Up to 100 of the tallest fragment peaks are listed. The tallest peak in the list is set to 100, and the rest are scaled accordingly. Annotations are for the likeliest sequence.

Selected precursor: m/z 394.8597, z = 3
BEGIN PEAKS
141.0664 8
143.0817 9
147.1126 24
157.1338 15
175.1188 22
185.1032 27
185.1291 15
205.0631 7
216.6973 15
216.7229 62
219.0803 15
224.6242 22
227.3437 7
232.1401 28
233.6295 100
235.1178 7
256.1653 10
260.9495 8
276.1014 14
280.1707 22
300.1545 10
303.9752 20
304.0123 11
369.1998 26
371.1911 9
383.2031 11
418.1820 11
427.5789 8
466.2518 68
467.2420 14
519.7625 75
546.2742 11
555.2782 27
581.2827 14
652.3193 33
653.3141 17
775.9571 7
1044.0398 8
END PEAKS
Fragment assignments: 143.0817 internal AA; 157.1338 internal AI-CO; 175.1188 y(1); 185.1032 y(3)++; 185.1291 internal AI; 205.0631 internal GM[Oxidation]; 219.0803 internal M[Oxidation]A; 232.1401 y(2); 233.6295 y(4)++; 235.1178 internal PH; 256.1653 internal AAI; 276.1014 b(3); 300.1545 internal IAD; 369.1998 y(3); 371.1911 internal AIAD; 383.2031 y(7)++; 466.2518 y(4); 581.2827 y(5); 652.3193 y(6)
Proposed peptides:
1. AGM[Oxidation]AAIADPHGR | 99%
Modifications: oxidation on M3 | Formula: C48H79N17O16S | Theoretical neutral mass: 1181.5611 Da | Error: -3.3 ppm | Intensity explained: 54% | Backbone bonds with an ion: 8 of 11 | Organism: Bos taurus | Observed mass: 1181.557 Da

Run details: The sample under study is from Bos taurus. The sample: material: testes parenchyma. Digest: trypsin. MS/MS on Q Exactive, fragmentation by HCD.